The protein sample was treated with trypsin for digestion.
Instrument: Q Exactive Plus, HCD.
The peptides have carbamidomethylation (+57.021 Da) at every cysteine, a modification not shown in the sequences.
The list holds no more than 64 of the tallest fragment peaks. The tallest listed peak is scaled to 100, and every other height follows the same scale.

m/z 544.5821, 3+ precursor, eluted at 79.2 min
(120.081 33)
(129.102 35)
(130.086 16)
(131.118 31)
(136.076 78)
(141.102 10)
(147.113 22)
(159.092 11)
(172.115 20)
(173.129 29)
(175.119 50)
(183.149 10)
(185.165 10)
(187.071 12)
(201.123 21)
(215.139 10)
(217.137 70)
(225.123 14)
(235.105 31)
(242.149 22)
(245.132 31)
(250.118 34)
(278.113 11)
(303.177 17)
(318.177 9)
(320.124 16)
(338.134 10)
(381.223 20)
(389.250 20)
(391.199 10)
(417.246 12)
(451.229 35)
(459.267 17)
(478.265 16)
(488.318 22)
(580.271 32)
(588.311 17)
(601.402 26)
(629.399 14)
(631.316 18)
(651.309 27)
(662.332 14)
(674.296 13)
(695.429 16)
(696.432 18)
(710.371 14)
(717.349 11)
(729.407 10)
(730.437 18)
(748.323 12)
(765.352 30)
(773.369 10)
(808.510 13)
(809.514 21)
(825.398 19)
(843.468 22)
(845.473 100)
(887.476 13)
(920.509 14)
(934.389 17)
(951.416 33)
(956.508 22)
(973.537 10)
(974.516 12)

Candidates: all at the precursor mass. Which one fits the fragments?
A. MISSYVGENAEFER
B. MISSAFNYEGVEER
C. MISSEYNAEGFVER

Candidate A: MISSYVGENAEFER.

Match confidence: confident, 99%
What each peak is:
  120.081 Imm-F
  136.076 Imm-Y
  175.119 y1
  217.137 a2
  245.132 b2
  320.124 internal SSY-H2O
  338.134 internal SSY
  451.229 y3
  580.271 y4
  651.309 y5
  748.323 y6-NH3
  765.352 y6
  934.389 y8-NH3
  951.416 y8